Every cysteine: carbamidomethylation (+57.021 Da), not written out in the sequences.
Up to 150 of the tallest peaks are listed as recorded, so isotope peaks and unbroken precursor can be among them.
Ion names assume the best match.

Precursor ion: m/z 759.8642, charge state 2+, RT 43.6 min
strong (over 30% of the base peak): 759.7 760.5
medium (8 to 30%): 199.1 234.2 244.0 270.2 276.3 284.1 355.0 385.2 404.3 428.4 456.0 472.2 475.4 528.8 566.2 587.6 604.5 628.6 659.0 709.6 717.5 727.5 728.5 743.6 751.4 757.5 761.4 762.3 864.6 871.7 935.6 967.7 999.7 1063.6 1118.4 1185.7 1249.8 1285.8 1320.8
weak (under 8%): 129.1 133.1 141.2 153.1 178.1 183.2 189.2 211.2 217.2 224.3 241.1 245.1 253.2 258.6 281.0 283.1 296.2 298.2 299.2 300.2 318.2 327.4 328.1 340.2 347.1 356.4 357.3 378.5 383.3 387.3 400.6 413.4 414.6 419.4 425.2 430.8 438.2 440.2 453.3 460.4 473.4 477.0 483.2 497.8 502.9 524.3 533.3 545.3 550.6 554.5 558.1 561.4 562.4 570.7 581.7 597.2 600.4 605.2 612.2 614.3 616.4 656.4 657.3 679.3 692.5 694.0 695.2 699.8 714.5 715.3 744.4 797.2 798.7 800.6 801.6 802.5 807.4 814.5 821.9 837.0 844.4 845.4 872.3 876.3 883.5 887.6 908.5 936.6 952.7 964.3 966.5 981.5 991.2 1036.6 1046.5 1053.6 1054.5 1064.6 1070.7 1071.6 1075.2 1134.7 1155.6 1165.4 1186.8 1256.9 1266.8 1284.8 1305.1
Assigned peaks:
276.3  y(2)
404.3  y(4)
475.4  y(5)
604.5  y(6)
717.5  y(7)
864.6  y(8)
935.6  y(9)
1063.6  y(10)
1134.7  y(11)
1249.8  y(12)
1320.8  y(13)
199.1  b(2)
270.2  b(3)
385.2  b(4)
802.5  b(8)
438.2  b(5)-H2O
1155.6  b(12)-NH3
936.6  y(9) isotope
1064.6  y(10) isotope
Sequences that fit:
1. TPADAQAM(ox)IEAGATR, 99%
Modifications: oxidation on M8
Elemental formula: C61H103N19O24S
Bond coverage: 11 of 14
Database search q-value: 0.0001
Source protein: Deoxyribose-phosphate aldolase (deoC, Q9RV25)
Protein positions: 187-201
Taxon: Deinococcus radiodurans
Precursor neutral mass: 1517.714 Da
Order not fixed by the main ion series: T1-P2, G12-A13, T14-R15

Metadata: The peptides result from digestion with trypsin. Which fragmentation method? HCD. Fragments were measured at unit resolution, so match them within 0.5 m/z.